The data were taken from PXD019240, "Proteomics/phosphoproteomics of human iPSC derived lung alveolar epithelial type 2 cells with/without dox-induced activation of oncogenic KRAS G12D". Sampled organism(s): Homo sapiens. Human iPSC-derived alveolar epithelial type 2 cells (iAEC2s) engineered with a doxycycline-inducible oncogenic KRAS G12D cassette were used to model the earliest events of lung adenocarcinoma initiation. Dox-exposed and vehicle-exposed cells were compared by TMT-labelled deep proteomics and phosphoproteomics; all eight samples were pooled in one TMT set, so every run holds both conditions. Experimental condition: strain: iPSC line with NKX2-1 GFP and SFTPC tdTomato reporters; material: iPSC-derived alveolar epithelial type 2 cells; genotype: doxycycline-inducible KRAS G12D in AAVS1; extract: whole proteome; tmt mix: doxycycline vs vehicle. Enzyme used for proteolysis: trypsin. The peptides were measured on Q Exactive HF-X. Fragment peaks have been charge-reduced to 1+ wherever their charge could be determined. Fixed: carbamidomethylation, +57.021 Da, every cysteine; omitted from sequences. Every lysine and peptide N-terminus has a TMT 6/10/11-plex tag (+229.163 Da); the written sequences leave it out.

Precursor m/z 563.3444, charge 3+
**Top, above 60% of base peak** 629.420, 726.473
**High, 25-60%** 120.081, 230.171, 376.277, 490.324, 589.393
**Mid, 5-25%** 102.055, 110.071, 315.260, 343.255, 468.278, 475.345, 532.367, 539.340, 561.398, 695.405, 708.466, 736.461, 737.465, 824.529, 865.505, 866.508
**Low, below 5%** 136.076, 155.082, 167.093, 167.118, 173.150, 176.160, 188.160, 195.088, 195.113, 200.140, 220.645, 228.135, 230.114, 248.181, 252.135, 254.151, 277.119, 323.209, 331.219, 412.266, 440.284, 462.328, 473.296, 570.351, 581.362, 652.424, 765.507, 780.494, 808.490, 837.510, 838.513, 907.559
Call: IFVFEPPPGVK, probability 0.99
Modified residues: only the fixed ones
Monoisotopic mass: 1687.0115 Da
Explained intensity: 81%
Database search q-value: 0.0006
Protein's organism: Homo sapiens
Precursor neutral mass: 1687.011 Da
Order not fixed by the main ion series: none
Matched peaks:
* 376.277 = y1+ +K
* 475.345 = y2+ +V
* 532.367 = y3+ +G
* 629.420 = y4+ +P
* 726.473 = y5+ +P
* 412.266 = y6++ +P
* 343.255 = b1+ +I
* 490.324 = b2+ +F
* 589.393 = b3+ +V
* 736.461 = b4+ +F
* 865.505 = b5+ +E
* 468.278 = y7-NH3++
* 315.260 = a1+
* 462.328 = a2+
* 561.398 = a3+
* 708.466 = a4+
* 837.510 = a5+
* 155.082 = int(PG)
* 167.118 = int(PP-CO)
* 195.113 = int(PP)
* 252.135 = int(PPG)
* 254.151 = int(PGV)
* 277.119 = int(FE)
* 102.055 = imm(E)
* 120.081 = imm(F)
* 230.171 = cleaved tag